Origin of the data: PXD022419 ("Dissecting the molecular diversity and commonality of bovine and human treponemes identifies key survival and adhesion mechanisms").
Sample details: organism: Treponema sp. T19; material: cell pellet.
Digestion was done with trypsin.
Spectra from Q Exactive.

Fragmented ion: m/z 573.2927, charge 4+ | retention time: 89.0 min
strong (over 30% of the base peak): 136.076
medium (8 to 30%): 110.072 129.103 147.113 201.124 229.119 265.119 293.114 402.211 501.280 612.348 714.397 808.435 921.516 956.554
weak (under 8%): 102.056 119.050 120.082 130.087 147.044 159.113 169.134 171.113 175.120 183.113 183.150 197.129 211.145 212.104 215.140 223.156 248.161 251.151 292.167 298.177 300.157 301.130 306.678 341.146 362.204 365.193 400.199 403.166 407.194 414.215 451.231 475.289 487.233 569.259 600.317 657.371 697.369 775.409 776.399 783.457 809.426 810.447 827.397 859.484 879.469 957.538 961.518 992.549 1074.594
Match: YELGSYKDYPLSVYHINTK (0.99)
PTMs: none
Monoisotopic mass: 2289.1317 Da
Explained intensity: 52%
Bonds covered: 10 of 18
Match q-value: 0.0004
From protein: Proline--tRNA ligase (proS, A0AA87NRP9)
Location: 120-138
Order not fixed by the main ion series: Y1-E2, L3-P10
Annotation: imm. E 102.056 | imm. H 110.072 | y1-H2O 129.103 | y1-NH3 130.087 | imm. Y 136.076 | y1 147.113 | y2 248.161 | a2 265.119 | y7+++ 292.167 | b2 293.114 | internal PLS 298.177 | internal ELG 300.157 | y5++ 306.678 | y3 362.204 | internal HIN 365.193 | internal VYH 400.199 | internal YKD 407.194 | internal YHI 414.215 | y4 475.289 | internal SVYH 487.233 | y5 612.348 | internal PLSVYH 697.369 | y6 775.409 | y8 961.518 | y9 1074.594